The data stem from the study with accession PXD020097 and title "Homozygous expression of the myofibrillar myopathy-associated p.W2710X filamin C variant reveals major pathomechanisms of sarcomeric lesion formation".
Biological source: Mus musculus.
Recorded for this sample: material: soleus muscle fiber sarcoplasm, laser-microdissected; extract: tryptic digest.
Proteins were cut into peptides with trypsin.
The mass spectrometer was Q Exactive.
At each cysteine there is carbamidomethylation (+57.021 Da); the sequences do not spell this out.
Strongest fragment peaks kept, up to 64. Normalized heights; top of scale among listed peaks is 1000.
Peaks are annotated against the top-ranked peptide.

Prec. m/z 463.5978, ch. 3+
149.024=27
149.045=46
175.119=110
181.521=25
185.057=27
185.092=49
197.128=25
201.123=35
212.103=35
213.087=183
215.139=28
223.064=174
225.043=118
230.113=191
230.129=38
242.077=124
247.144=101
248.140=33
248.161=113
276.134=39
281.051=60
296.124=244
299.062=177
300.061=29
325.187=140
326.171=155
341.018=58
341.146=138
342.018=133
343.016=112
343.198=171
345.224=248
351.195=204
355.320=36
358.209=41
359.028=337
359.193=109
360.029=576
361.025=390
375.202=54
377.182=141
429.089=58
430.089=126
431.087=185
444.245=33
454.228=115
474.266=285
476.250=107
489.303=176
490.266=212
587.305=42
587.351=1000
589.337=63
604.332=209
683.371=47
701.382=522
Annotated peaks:
- 248.161: y2 +TK
- 489.303: y4 +LQ
- 604.332: y5 +D
- 701.382: y6 +P
- 351.195: y6^2
- 215.139: b2 +IT
- 343.198: b3 +Q
- 490.266: b4 +F
- 589.337: b5 +V
- 358.209: y3-18
- 359.193: y3-17
- 587.305: y5-17
- 683.371: y6-18
- 197.128: b2-18
- 325.187: b3-18
- 326.171: b3-17
- 375.202: internal-QFV
- 377.182: internal-TQF
- 454.228: internal-PDLQ
- 476.250: internal-TQFV
Putative IDs:
#1 ITQFVVPDLQTK (prob. 0.99)
PTMs: none; Monoisotopic mass: 1387.7711 Da; Precursor error: +0.3 ppm; Share of listed intensity explained: 32%; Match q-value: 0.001; Protein: Titin (Ttn, A2ASS6); Order not fixed by the main ion series: I1-T2, L9-Q10, T11-K12